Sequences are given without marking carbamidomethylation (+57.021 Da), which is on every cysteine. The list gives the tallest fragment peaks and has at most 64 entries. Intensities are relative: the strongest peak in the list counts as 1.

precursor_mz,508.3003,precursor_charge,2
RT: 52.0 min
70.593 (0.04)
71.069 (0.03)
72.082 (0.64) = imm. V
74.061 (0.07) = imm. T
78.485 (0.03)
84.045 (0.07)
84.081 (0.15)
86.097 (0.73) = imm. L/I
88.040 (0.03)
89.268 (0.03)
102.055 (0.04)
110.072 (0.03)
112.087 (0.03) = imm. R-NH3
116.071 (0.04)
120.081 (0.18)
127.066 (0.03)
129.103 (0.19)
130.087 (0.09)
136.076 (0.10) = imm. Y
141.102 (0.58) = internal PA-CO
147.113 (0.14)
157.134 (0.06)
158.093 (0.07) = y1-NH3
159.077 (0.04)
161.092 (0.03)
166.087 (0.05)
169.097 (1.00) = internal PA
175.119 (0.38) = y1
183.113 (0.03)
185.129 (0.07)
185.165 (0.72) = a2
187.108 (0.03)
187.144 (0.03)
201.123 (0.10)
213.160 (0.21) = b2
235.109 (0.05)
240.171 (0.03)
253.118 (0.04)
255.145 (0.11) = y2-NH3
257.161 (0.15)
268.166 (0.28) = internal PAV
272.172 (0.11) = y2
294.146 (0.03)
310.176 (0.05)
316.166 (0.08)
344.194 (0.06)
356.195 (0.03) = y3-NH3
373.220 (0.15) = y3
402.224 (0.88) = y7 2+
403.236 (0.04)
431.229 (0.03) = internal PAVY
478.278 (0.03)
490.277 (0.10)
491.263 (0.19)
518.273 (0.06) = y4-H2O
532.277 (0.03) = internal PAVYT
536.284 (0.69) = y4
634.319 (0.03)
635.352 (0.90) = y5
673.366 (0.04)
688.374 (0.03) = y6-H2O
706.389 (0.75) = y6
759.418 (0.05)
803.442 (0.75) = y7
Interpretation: VLPAVYTPR, probability 0.99
Elemental formula: C48H78N12O12
Monoisotopic mass: 1014.5862 Da
Precursor mass error: -0.2 ppm
Bonds covered: 7 of 8
Protein match: OmpA-like domain-containing protein (PBR_0492, D8DSZ8)
Organism: Segatella baroniae

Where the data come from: Biological source: Segatella baroniae B14. Sample conditions: strain: B14; material: cells; medium: M2-B. Enzyme used for proteolysis: trypsin. Instrument: Q Exactive HF, HCD.